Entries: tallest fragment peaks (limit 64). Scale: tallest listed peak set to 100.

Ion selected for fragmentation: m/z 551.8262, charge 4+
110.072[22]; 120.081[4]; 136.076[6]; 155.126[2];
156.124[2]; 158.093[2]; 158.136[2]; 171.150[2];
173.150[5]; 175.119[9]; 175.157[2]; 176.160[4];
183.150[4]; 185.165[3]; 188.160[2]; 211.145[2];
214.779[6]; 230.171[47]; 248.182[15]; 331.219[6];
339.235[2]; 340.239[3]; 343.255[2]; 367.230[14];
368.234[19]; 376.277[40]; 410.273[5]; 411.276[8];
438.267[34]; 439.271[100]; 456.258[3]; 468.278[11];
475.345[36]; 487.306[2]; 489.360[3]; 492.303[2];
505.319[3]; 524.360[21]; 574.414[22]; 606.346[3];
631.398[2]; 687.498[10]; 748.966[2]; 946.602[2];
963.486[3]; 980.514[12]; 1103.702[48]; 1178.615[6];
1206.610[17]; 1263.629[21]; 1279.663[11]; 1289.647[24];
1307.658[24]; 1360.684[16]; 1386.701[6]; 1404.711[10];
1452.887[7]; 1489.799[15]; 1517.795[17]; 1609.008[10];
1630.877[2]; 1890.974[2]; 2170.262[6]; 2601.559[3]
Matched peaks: intact tag 230.17, y(1) 376.28, y(2) 475.35, b(10) 1307.66, b(10)-H2O 1289.65, imm(H) 110.07, y(3) 574.41, b(9) 1206.61, b(12) 1517.80, a(12) 1489.80, b(7) 980.51, b(2) 468.28, a(10) 1279.66, b(11) 1404.71, y(4) 687.50, a(9) 1178.62, b(1) 331.22, b(11)-H2O 1386.70, b(7)-NH3 963.49, b(13) 1630.88
Best match: [TMT6plex]-THPSGRDPETPIIVVK[TMT6plex] - almost certain
Formula: C93[13C]8H168N24[15N]2O28
Bond coverage: 10 of 15
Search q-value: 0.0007
Neutral mass: 2203.276 Da

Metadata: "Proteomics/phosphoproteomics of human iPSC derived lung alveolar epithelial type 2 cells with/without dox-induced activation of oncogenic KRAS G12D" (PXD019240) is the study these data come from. This sample is of Homo sapiens origin. Sample details: strain: iPSC line with NKX2-1 GFP and SFTPC tdTomato reporters; material: iPSC-derived alveolar epithelial type 2 cells; genotype: doxycycline-inducible KRAS G12D in AAVS1; extract: whole proteome; tmt mix: doxycycline vs vehicle. Digestion: trypsin. Instrument | Q Exactive HF-X. The software merged each recognised isotope cluster into one peak at charge 1.